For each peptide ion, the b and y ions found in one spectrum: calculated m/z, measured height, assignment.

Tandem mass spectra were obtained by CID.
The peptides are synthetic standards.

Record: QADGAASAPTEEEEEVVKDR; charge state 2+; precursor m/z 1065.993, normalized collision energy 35
418.241 5 y3
514.226 1 b6
517.309 5 y4
601.258 1 b7
616.378 4 y5
672.295 3 b8
730.349 11 y12++
745.420 5 y6
765.868 7 y13++
809.384 4 y14++
844.902 11 y15++
874.463 6 y7
880.421 5 y16++
908.932 100 y17++
966.445 22 y18++
999.438 2 b11
1001.964 9 y19++
1003.505 9 y8
1128.480 3 b12
1132.548 7 y9
1257.523 2 b13
1261.591 2 y10
1362.638 1 y11
1459.691 52 y12
1530.728 12 y13
1614.677 1 b16
1617.760 9 y14
1688.797 2 y15
1816.856 1 y17
1956.867 1 b19

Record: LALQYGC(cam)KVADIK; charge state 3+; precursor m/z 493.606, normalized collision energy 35
185.128 8 b2
260.197 19 y2
298.213 2 b3
426.271 2 b4
445.742 2 y8++
446.261 3 y4
467.744 1 b8++
517.279 4 b9++
527.273 6 y9++
552.797 2 b10++
589.334 1 b5
591.303 6 y10++
610.311 34 b11++
647.845 100 y11++
666.853 2 b12++
683.363 25 y12++

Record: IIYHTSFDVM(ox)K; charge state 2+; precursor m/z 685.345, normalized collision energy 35
227.175 8 b2
294.148 6 y2
390.239 4 b3
393.217 29 y3
490.729 22 y8++
508.244 8 y4
527.298 20 b4
572.261 100 y9++
612.292 2 b10++
628.345 29 b5
655.312 12 y5
715.377 4 b6
742.344 31 y6
843.392 63 y7
862.446 6 b7
977.473 47 b8
980.451 39 y8
1076.541 14 b9
1143.514 33 y9
1223.577 14 b10

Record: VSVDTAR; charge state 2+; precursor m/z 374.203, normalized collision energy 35
187.108 40 b2
246.156 2 y2
281.153 9 y5++
286.176 2 b3
324.669 3 y6++
347.204 8 y3
401.203 5 b4
462.231 39 y4
561.299 100 y5
648.331 26 y6

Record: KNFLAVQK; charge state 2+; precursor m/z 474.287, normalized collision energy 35
147.113 4 y1
243.145 3 b2
275.171 5 y2
374.240 6 y3
390.214 2 b3
445.277 11 y4
503.298 4 b4
558.361 11 y5
574.335 6 b5
673.403 12 b6
705.429 29 y6
801.462 12 b7
819.472 100 y7

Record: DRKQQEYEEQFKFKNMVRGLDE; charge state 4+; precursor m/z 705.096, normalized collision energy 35
263.087 2 y2
264.648 1 b4++
272.135 2 b2
328.677 2 b5++
376.171 2 y3
393.199 3 b6++
400.230 3 b3
402.851 1 b9+++
410.205 1 y7++
467.227 2 y8++
474.730 4 b7++
528.289 4 b4
531.274 6 y9++
537.949 2 y13+++
539.252 4 b8++
580.963 2 y14+++
586.281 6 b13+++
589.294 6 y5
603.773 4 b9++
604.808 8 y10++
623.977 5 y15+++
628.979 25 b14+++
656.347 9 b5
666.994 8 b15+++
667.802 7 b10++
668.856 100 y11++
678.331 8 y16+++
688.362 11 y6
710.674 1 b16+++
741.336 5 b11++
742.390 11 y12++
743.697 5 b17+++
785.390 7 b6
795.730 5 b18+++
805.384 12 b12++
806.419 10 y13++
814.738 1 b19+++
819.403 11 y7
849.416 3 y20+++
852.432 15 b20+++
870.941 24 y14++
878.918 5 b13++
890.775 17 b21+++
933.446 28 y8
935.462 27 y15++
942.966 8 b14++
948.453 2 b7
999.987 3 b15++
1016.993 20 y16++
1061.541 8 y9
1077.496 3 b8
1081.515 4 y17++
1206.539 1 b9
1208.609 5 y10
1209.573 3 y19++

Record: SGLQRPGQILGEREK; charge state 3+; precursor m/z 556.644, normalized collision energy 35
258.145 5 b3
309.664 4 y5++
348.693 2 b7++
366.206 18 y6++
386.203 2 b4
412.722 23 b8++
422.748 10 y7++
432.257 7 y3
469.264 48 b9++
486.777 1 y8++
525.806 26 b10++
542.305 15 b5
561.299 2 y4
563.814 5 y10++
618.321 100 y5
641.865 36 y11++
696.379 12 b7
705.894 70 y12++
731.405 54 y6
761.410 20 b14++
762.436 27 y13++
790.947 11 y14++
824.437 28 b8
844.489 11 y7
937.521 21 b9
1050.605 2 b10
1126.621 1 y10

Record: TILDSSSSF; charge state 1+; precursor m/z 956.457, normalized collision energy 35
340.150 1 y3
427.182 3 y4
443.250 11 b4
514.214 11 y5
530.282 27 b5
617.314 37 b6
629.241 32 y6
704.346 42 b7
742.325 86 y7
791.378 100 b8